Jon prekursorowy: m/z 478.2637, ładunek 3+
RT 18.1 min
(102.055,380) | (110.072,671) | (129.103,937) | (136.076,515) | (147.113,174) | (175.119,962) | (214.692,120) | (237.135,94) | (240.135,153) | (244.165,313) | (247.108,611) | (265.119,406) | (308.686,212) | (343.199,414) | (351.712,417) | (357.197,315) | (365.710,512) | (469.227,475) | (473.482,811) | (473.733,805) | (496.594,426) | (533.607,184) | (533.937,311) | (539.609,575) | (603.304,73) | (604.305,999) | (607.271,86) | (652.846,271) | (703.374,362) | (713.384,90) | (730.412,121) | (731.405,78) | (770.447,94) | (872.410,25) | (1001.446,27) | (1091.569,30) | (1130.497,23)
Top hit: KGRPPGHVLSNDR
Posterior probability: 90%
Mods: none
Formula: C60H101N23O18
Calculated monoisotopic mass: 1431.7695 Da
Mass error: -0.2 ppm
Bonds covered: 5 of 12
From protein: Deoxynucleotidyltransferase terminal-interacting protein 1 (Dnttip1, Q99LB0)
Taxon: Mus musculus
Precursor neutral mass: 1431.769 Da
Residues whose order the peaks leave open: G2-R3, P4-H7, L9-D12
Identified fragments: y1 (175.119); y5 (604.305); y6 (703.374); y10 (1091.569); y12 2+ (652.846); b7 (730.412); b7 2+ (365.710); b7-NH3 (713.384); b7-NH3 2+ (357.197); Imm-H (110.072)

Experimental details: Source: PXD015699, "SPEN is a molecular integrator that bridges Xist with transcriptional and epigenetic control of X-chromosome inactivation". The sample material stems from Mus musculus. The sample: material: nuclear extract; extract: GFP-trap immunoprecipitate. Digestion enzyme: trypsin. Mass spectrometer: Q Exactive HF-X. Fragmentation method: HCD.